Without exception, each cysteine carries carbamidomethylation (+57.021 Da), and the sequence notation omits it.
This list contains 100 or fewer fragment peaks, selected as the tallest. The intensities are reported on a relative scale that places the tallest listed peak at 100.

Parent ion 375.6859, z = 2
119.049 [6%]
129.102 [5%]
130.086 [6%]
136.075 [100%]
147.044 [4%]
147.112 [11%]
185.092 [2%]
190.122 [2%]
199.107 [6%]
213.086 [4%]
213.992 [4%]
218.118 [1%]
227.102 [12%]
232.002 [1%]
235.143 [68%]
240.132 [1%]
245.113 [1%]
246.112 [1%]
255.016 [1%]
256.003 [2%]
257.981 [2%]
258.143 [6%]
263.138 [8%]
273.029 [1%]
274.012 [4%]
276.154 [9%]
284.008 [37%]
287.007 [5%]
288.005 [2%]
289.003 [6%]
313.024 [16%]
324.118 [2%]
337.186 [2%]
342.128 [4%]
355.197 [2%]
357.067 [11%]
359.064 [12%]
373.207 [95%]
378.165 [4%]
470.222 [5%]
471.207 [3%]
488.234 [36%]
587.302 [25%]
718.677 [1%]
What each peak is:
129.102: y1-H2O+
130.086: y1-NH3+
136.075: Imm-Y
147.112: y1+
185.092: internal-DP-CO
199.107: internal-PE-CO
213.086: internal-DP
227.102: internal-PE
235.143: a2+
258.143: y2-H2O+
263.138: b2+
276.154: y2+
324.118: internal-DPE-H2O
342.128: internal-DPE
355.197: y3-H2O+
373.207: y3+
378.165: b3+
470.222: y4-H2O+
471.207: y4-NH3+
488.234: y4+
587.302: y5+
Assignment: YVDPEK
Posterior probability: 99%
Molecular formula: C34H51N7O12
Calculated mass: 749.3596 Da
Precursor error: -3.1 ppm
Explained intensity: 77%
Bonds covered: 5 of 5
Source protein: FERM domain-containing protein 3 (FRMD3, A2A2Y4)
Taxon: Homo sapiens
Precursor neutral mass: 749.357 Da
Stretches of unproven order: none

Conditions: organism=Homo sapiens. Digested with trypsin. Fragmentation was carried out by HCD.